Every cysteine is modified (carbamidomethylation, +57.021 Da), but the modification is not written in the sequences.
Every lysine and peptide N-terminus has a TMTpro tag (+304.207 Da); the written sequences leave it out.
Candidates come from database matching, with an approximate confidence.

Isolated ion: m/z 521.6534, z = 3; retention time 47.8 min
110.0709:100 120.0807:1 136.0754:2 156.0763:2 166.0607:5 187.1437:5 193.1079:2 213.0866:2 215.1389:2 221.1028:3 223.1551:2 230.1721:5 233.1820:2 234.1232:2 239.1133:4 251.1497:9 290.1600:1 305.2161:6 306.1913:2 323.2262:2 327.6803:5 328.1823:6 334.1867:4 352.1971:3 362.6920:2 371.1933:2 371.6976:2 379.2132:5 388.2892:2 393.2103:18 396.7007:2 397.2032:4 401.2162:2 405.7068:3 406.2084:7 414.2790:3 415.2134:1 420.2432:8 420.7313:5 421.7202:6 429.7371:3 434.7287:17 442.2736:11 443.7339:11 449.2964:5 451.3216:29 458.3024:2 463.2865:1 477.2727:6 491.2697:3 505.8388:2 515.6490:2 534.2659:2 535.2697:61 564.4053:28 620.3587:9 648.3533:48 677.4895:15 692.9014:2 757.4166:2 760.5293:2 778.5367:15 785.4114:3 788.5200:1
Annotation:
- y1 +K, 451.3216
- y2 +L, 564.4053
- y3 +L, 677.4895
- y4 +T, 778.5367
- y5++ +H, 458.3024
- b1 +N(+0.98), 420.2432
- b2 +D, 535.2697
- b3 +I, 648.3533
- b4 +H, 785.4114
- b4++, 393.2103
- b5++ +T, 443.7339
- y4-H2O, 760.5293
- y5-H2O++, 449.2964
- y6-H2O++, 505.8388
- b5-H2O++, 434.7287
- b6-H2O++, 491.2697
- a3, 620.3587
- a4, 757.4166
- precursor-H2O+++, 515.6490
- TL-CO internal, 187.1437
- TL internal, 215.1389
- HT-H2O internal, 221.1028
- IH-CO internal, 223.1551
- HT internal, 239.1133
- IH internal, 251.1497
- IHT-H2O internal, 334.1867
- IHT internal, 352.1971
- imm(H), 110.0709
- tag ion, 305.2161
Putative peptide: N(+0.98)DIHTLLK
Confidence in the match: 99%
Mods: deamidation on N1 | Chemical formula: C58[13C]14H121N13[15N]4O20 | Precursor error: +3.8 ppm | From protein: Eukaryotic translation elongation factor 1 epsilon-1 (EEF1E1, O43324) | Location: 89-96 | Measured neutral mass: 1561.938 Da | Order taken from the database: none

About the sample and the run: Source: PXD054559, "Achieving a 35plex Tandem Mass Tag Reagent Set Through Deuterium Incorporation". Species: Homo sapiens. The sample: material: cells. Digested with trypsin. The spectra were recorded with HCD fragmentation.